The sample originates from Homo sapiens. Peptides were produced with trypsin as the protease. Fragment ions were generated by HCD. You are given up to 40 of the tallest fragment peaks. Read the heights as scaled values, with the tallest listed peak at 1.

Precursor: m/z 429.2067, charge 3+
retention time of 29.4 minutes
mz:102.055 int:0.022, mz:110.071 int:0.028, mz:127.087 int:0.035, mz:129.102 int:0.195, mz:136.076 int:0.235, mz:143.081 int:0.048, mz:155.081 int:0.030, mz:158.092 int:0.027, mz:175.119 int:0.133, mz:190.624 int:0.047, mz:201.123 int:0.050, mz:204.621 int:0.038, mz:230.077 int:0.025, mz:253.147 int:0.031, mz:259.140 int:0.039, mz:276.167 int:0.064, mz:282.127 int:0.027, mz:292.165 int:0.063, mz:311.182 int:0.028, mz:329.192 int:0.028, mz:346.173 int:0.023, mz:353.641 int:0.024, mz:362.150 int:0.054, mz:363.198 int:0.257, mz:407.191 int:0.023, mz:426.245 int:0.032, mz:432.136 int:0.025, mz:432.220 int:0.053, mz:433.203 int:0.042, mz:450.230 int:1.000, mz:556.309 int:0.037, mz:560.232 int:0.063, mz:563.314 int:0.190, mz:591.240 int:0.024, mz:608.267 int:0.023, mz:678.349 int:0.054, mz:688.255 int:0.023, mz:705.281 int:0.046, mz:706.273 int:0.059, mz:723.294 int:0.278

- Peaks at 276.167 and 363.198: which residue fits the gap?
  With a residue mass of 87.032, serine (S) matches the gap of 87.031.

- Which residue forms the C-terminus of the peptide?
  Arginine, R.

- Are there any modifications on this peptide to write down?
  Yes, it has deamidation on N3.

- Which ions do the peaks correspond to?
  y1 +R: 175.119
y2 +T: 276.167
y3 +S: 363.198
y4 +S: 450.230
y5 +I: 563.314
b2 +YK: 292.165
b3 +N[+0.9840]: 407.191
b5 +NS: 608.267
b6 +D: 723.294
b6++: 362.150
y1-NH3: 158.092
y2-NH3: 259.140
y3-NH3: 346.173
y4-H2O: 432.220
y4-NH3: 433.203
b5-NH3: 591.240
b6-H2O: 705.281
b6-NH3: 706.273
b6-NH3++: 353.641
int. IS: 201.123
int. N[+0.9840]N: 230.077
int. N[+0.9840]NSD: 432.136
imm. Y: 136.076

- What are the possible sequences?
    YKN[+0.9840]NSDISSTR 90%
  KYN[+0.9840]NSDISSTR 5%

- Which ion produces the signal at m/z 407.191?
  That peak, m/z 407.191, is b3: the first 3 residues (YKN), charge 1+.